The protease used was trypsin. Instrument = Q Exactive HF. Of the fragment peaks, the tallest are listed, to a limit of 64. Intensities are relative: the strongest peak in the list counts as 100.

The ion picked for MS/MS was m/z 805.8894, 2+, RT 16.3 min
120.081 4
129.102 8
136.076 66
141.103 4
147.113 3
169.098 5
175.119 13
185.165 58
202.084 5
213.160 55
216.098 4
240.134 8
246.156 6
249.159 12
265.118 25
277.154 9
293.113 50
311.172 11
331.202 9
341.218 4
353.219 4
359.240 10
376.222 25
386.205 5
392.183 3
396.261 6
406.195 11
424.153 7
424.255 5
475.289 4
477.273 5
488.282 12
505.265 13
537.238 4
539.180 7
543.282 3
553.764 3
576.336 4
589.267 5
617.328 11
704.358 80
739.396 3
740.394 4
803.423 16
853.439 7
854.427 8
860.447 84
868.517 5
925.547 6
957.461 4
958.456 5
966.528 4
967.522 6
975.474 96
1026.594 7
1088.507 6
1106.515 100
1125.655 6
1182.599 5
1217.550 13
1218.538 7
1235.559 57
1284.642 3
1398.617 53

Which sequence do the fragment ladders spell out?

Precursor at m/z 805.8894 and 2+, hence neutral mass 1609.764 Da.

The y ions, taken from the C-terminus, build up from water plus a proton (19.018):
y1 175.119: +156.101 = R
y2 246.156: +71.037 = A
y3 359.240: +113.084 = L/I
y4 488.282: +129.042 = E
y5 617.328: +129.046 = E
y6 704.358: +87.030 = S
y7 803.423: +99.065 = V
y8 860.447: +57.024 = G
y9 975.474: +115.027 = D
y10 1106.515: +131.041 = M
y11 1235.559: +129.044 = E
y12 1398.617: +163.058 = Y
MH+ exceeds the last y ion by 212.15, corresponding to a gap (could be L/I + V, in either order)

For the b series, read from the N-terminus and start from a proton (1.007):
b2 213.160: +212.153 = a gap (could be L/I + V, in either order)
b3 376.222: +163.062 = Y
b4 505.265: +129.043 = E

Partial sequence: [gap 212.153]YEMDGVSEELAR. Mass does not tell L from I, so L stands for either.

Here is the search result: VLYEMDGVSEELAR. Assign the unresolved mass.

VL weighs 212.152, for the gap of 212.153.
Its calculated mass is 1609.766 Da, and the precursor gives 1609.764.

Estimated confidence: 99%
Peaks accounted for:
136.076,immonium Y
175.119,y1
185.165,a2
213.160,b2
246.156,y2
249.159,internal LY-CO
265.118,internal YE-CO
277.154,internal LY
293.113,internal YE
359.240,y3
376.222,b3
406.195,internal LYE
424.153,internal YEM
477.273,a4
488.282,y4
505.265,b4
537.238,internal LYEM
539.180,internal YEMD
553.764,y10²⁺
617.328,y5
704.358,y6
803.423,y7
860.447,y8
957.461,y9-H2O
958.456,y9-NH3
975.474,y9
1088.507,y10-H2O
1106.515,y10
1217.550,y11-H2O
1218.538,y11-NH3
1235.559,y11
1398.617,y12